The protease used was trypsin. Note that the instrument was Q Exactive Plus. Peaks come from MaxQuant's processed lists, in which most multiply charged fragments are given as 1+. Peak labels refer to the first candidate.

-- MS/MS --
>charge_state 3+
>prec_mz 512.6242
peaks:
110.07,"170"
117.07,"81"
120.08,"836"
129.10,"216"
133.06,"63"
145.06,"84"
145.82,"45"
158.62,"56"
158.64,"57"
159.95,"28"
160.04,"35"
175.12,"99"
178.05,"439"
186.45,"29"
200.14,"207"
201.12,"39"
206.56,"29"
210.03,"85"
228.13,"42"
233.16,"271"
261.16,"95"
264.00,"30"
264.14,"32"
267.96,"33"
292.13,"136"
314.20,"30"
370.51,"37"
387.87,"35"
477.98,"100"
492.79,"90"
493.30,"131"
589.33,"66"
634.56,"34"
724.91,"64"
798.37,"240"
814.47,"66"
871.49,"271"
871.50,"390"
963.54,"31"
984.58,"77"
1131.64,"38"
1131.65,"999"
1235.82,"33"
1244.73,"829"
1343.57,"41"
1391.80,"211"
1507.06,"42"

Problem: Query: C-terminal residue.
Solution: Arginine, written R.

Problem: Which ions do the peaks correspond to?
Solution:
117.07,a2
120.08,imm(F)
145.06,b2
175.12,y1
200.14,internal KA
233.16,internal FI-CO
261.16,internal FI
264.14,a3
292.13,b3
492.79,y9 2+
589.33,y5
724.91,y13 2+
814.47,y7
871.50,y8
984.58,y9
1131.65,y10
1244.73,y11
1391.80,y12

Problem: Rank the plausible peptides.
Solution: SGFIFIGPKAETIR - firm, 99%